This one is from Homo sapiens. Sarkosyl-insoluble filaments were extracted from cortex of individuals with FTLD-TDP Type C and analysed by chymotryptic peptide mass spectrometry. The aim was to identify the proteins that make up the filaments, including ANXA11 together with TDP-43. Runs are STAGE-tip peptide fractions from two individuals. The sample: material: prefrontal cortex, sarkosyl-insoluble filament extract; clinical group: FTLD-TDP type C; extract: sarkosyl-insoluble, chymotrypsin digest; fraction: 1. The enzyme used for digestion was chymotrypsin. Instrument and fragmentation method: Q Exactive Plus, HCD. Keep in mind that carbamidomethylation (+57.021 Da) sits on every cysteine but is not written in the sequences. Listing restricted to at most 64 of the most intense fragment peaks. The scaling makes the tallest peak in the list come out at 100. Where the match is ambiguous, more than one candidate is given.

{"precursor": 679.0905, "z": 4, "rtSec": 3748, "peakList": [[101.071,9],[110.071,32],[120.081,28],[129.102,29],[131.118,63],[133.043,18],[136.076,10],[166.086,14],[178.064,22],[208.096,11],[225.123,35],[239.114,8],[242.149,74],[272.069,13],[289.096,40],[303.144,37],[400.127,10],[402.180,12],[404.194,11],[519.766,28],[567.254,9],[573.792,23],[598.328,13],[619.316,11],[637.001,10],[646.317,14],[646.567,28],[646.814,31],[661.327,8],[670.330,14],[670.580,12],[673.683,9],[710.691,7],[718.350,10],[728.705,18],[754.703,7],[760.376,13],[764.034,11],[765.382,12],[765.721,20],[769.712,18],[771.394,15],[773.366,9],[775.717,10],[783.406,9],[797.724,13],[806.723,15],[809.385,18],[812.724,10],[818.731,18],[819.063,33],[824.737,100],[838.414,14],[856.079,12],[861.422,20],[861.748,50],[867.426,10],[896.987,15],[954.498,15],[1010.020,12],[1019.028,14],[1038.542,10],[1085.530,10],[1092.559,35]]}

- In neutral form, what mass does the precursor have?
  The expression (m/z − 1.00728) × 4 evaluates to 2712.333 Da.

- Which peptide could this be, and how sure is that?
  {"IQCQFEDLNKRKDTKEIYTHF": "firm, 99%"}

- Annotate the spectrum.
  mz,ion
101.071,imm. Q
110.071,imm. H
120.081,imm. F
133.043,imm. C(cam)
136.076,imm. Y
166.086,y1
225.123,b2-NH3
239.114,TH internal
242.149,b2
289.096,QC internal
303.144,y2
402.180,b3
404.194,y3
519.766,y8 2+
567.254,y4
598.328,y14 3+
728.705,y17 3+
771.394,y18 3+
809.385,y6
824.737,y19 3+
838.414,b13 2+
867.426,y20 3+
896.987,y14 2+
954.498,y15 2+
1010.020,y16-H2O 2+
1019.028,y16 2+
1092.559,y17 2+

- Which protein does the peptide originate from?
  Guanine nucleotide-binding protein G(i) subunit alpha-1 (GNAI1, P63096), residues 303 to 323.

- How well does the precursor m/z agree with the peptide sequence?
  Computed m/z 679.0905, giving 0.0 ppm error.

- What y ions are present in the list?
  y1, y2, y3, y4, y6, y8, y14, y15, y16, y17, y18, y19 and y20.

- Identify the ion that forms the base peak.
  What appears at m/z 824.737 is y19 3+, namely the last 19 residues (CQFEDLNKRKDTKEIYTHF), charge 3+.